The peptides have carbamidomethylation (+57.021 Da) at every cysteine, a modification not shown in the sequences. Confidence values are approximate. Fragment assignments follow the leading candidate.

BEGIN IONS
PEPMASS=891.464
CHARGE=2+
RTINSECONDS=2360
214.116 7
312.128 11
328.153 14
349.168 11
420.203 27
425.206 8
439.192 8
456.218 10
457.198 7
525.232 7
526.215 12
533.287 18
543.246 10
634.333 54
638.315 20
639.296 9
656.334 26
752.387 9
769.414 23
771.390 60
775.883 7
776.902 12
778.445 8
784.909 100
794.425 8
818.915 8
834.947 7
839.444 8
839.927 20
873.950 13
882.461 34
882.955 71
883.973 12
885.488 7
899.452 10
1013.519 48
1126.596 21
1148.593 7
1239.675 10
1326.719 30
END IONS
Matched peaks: 349.168 y3; 420.203 y4; 533.287 y5; 634.333 y6; 771.390 y7; 1013.519 y9; 1126.596 y10; 1239.675 y11; 1326.719 y12; 784.909 y14²⁺; 214.116 b2; 456.218 b4; 543.246 b5; 656.334 b6; 769.414 b7; 1148.593 b10; 439.192 b4-NH3; 525.232 b5-H2O; 526.215 b5-NH3; 638.315 b6-H2O; 752.387 b7-NH3; 882.461 precursor-H2O²⁺; 882.955 precursor-NH3²⁺
Rank 1: NVNQSLLELHTLASDK
Probability: 99%
Formula: C76H128N22O27
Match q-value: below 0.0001
Precursor neutral mass: 1780.913 Da
Order not fixed by the main ion series: N1-V2, N3-Q4, E8-L9, S14-K16

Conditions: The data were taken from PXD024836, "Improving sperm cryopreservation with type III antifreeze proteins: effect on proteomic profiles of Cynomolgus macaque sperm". The digestion used trypsin. Analysis was carried out on timsTOF Pro.